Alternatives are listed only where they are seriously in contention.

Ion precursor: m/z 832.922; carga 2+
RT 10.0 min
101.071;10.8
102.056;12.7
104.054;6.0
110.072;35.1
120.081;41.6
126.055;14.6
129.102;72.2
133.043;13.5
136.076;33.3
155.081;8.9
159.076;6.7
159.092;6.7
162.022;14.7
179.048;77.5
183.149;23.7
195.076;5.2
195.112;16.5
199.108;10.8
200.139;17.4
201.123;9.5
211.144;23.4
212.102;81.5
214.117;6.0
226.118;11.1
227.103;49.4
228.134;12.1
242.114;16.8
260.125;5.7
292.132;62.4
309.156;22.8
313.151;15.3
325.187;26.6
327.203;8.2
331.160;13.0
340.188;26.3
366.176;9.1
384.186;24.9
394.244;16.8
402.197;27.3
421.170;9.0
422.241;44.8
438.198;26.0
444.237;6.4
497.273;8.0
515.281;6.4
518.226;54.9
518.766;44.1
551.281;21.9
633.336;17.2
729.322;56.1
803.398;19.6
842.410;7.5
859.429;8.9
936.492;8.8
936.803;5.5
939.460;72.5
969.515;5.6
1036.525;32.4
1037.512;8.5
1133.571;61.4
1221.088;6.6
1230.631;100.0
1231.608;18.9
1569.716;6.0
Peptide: STAAALPNPIPNPEIC(cam) 0.99
Modified residues: carbamidomethylation on C16 | Chemical formula: C72H117N19O24S | Monoisotopic mass: 1663.8240 Da | Matched intensity: 44% | Source protein: Aldehyde dehydrogenase X, mitochondrial (Aldh1b1, Q9CZS1) | Protein positions: 22-37 | Organism: Mus musculus | Observed mass: 1663.829 Da | Stretches of unproven order: S1-A3, P7-N8, P11-N12
Peak labels:
179.048	y1
292.132	y2
421.170	y3
518.226	y4
729.322	y6
842.410	y7
939.460	y8
260.125	b3
331.160	b4
402.197	b5
515.281	b6
242.114	b3-H2O
313.151	b4-H2O
384.186	b5-H2O
497.273	b6-H2O
214.117	int. AAA
309.156	int. PNP
325.187	int. LPN
327.203	int. AAAL
340.188	int. PEI
422.241	int. LPNP
438.198	int. PNPE
551.281	int. PNPEI
633.336	int. PNPIPN
102.056	immonium E
133.043	immonium C(cam)

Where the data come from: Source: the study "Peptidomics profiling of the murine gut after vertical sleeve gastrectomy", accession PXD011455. Sample origin: Mus musculus. The sample: extract: 80% acetonitrile supernatant, HLB solid phase extraction, reduced and alkylated peptides. A protease was not used on the sample before the peptides were measured. The data come from Q Exactive.